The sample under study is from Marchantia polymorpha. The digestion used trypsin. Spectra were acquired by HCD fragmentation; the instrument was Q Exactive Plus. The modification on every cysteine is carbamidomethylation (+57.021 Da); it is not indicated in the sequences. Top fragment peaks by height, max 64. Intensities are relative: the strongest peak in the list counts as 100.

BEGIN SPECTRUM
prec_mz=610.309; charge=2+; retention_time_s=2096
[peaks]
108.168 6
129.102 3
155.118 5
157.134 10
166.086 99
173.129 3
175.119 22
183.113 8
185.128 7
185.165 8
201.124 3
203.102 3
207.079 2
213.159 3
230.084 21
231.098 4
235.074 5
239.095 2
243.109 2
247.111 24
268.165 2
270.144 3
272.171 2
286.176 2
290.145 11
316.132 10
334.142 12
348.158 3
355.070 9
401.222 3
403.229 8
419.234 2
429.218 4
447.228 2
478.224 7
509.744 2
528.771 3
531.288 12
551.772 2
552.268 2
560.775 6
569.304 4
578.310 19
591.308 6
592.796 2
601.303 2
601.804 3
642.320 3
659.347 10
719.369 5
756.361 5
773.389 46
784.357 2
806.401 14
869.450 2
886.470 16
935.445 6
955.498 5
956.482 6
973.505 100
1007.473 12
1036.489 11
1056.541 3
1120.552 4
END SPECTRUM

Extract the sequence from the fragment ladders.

The precursor at m/z 610.309 with charge 2+ has a neutral mass of 1218.603 Da.

The y-ion series, read from the C-terminus, with a start of 19.018 (water plus a proton):
y1 175.119: +156.101 = R
y2 290.145: +115.026 = D
y3 403.229: +113.084 = L/I
y4 531.288: +128.059 = Q
y5 659.347: +128.059 = Q
y6 773.389: +114.042 = N
y7 886.470: +113.081 = L/I
y8 973.505: +87.035 = S
The whole peptide (MH+) lies 246.11 above the last y ion, matching possibly M(+15.99) + V (order not shown)

b-ion ladder, read starting at the N-terminus, from a single proton (1.007):
b2 247.111: +246.104 = possibly M(+15.99) + V (order not shown)
b3 334.142: +87.031 = S
b4 447.228: +113.086 = L/I

These steps get as far as <gap 246.104>SLNQQLDR, leaving the gaps open. I and L are not distinguished.

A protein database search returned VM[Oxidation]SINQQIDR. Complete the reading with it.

246.104 Da is VM[Oxidation], whose residues add up to 246.104.
The whole peptide comes to 1218.603 Da, against 1218.603 measured.

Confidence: 0.99
Identified fragments:
  173.129 SI-CO internal
  175.119 y1
  183.113 b2-CH4SO
  201.124 SI internal
  207.079 M[Oxidation]S-CO internal
  235.074 M[Oxidation]S internal
  243.109 NQ internal
  247.111 b2
  270.144 b3-CH4SO
  290.145 y2
  316.132 b3-H2O
  334.142 b3
  348.158 M[Oxidation]SI internal
  403.229 y3
  419.234 a4
  429.218 b4-H2O
  447.228 b4
  528.771 y9-CH4SO++
  531.288 y4
  551.772 y9-H2O++
  560.775 y9++
  578.310 p-CH4SO++
  601.303 p-H2O++
  601.804 p-H2O++ isotope
  642.320 y5-NH3
  659.347 y5
  756.361 y6-NH3
  773.389 y6
  869.450 y7-NH3
  886.470 y7
  955.498 y8-H2O
  956.482 y8-NH3
  973.505 y8
  1056.541 y9-CH4SO